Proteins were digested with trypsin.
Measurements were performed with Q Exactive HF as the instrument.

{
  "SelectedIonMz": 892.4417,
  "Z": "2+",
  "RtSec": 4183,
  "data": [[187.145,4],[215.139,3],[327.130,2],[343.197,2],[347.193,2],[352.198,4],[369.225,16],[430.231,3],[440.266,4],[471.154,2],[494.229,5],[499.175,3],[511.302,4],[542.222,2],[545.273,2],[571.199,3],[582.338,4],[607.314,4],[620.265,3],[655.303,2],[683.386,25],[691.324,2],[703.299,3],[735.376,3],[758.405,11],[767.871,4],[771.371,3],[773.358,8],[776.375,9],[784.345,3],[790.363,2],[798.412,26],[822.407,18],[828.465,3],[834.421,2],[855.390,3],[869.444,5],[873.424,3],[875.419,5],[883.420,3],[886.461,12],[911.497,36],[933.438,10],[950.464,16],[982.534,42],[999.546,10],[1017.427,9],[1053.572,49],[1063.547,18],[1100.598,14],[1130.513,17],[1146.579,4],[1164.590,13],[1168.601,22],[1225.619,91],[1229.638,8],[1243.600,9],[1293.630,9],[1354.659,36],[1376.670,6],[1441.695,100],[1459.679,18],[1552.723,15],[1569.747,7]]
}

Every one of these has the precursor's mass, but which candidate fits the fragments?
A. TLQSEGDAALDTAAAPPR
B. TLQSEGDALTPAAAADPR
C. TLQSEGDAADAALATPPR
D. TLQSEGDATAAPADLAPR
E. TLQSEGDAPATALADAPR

A, sequence TLQSEGDAALDTAAAPPR.

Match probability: 0.90
Identified fragments: 187.145 (a2), 215.139 (b2), 343.197 (b3), 352.198 (y3-NH3), 369.225 (y3), 430.231 (b4), 440.266 (y4), 511.302 (y5), 582.338 (y6), 683.386 (y7), 776.375 (y16-H2O++), 784.345 (b8-H2O), 798.412 (y8), 855.390 (b9-H2O), 911.497 (y9), 982.534 (y10), 1053.572 (y11), 1168.601 (y12), 1225.619 (y13), 1354.659 (y14), 1441.695 (y15), 1552.723 (y16-NH3), 1569.747 (y16)